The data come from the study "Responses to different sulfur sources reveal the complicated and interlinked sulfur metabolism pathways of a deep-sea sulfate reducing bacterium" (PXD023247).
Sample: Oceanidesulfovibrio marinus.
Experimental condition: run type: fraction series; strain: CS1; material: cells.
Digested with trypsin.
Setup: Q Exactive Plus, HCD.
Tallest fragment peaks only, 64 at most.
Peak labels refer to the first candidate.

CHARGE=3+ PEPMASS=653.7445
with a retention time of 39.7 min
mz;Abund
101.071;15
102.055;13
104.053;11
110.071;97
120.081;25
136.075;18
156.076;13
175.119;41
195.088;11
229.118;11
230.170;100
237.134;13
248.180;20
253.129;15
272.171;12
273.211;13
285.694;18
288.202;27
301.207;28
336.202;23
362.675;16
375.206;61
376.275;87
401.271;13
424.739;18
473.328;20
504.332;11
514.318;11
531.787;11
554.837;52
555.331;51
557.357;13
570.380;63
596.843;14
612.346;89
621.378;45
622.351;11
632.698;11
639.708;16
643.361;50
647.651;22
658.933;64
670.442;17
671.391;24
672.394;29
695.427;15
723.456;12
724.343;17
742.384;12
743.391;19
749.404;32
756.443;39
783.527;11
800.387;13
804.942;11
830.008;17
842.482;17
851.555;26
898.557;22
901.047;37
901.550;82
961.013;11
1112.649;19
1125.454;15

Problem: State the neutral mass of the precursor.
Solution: Applying (m/z − 1.00728) × 3 yields 1958.212 Da.

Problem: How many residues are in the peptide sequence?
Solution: It contains 14 residues.

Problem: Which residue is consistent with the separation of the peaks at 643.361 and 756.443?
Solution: The difference is 113.082, which corresponds to leucine or isoleucine (L/I), residue mass 113.084.

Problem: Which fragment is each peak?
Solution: y1 at 376.28; y2 at 473.33; y3 at 570.38; y3^2 at 285.69; y6 at 851.56; y7^2 at 504.33; y10^2 at 658.93; y11^2 at 723.46; y13^2 at 830.01; b1 at 301.21; b3 at 514.32; b4 at 643.36; b5 at 756.44; b8^2 at 554.84; b11^2 at 695.43; a1 at 273.21; imm E at 102.06; cleaved tag at 230.17

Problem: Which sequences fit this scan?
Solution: [TMT6plex]-ANVELPVRPALPPK[TMT6plex]
Estimated probability: 0.99

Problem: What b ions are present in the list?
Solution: b1, b3, b4, b5, b8 and b11.

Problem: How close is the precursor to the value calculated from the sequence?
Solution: Theoretical m/z 653.7434; mass error +1.7 ppm.

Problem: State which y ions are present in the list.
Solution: y1, y2, y3, y6, y7, y10, y11 and y13.